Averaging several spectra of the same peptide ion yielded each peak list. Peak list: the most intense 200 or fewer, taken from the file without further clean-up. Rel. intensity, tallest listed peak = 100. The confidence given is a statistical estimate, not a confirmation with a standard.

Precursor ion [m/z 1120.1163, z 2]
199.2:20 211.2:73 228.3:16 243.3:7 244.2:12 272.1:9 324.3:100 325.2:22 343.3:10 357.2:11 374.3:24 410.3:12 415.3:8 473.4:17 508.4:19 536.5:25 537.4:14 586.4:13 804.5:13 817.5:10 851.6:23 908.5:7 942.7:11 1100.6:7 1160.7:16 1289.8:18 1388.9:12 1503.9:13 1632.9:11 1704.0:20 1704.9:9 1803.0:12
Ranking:
  PLLIVAEDVEGDALSMLVLNK (high, 99%)
Modifications: none; Chemical formula: C100H171N23O32S; Share of listed intensity explained: 75%; Order not fixed by the main ion series: P1-L2, G11-L14, S15-M16, L19-K21
What each peak is: 374.3 (y3); 473.4 (y4); 586.4 (y5); 804.5 (y7); 1160.7 (y11); 1289.8 (y12); 1388.9 (y13); 1503.9 (y14); 1632.9 (y15); 1704.0 (y16); 1803.0 (y17); 211.2 (b2); 324.3 (b3); 536.5 (b5); 851.6 (b8); 243.3 (y2-H2O); 244.2 (y2-NH3); 357.2 (y3-NH3); 508.4 (a5); 1704.9 (y16 iso1)

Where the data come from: Organism of origin: Zea mays. Method used for fragmentation: HCD. Expect fragment mass errors of up to 0.5 m/z.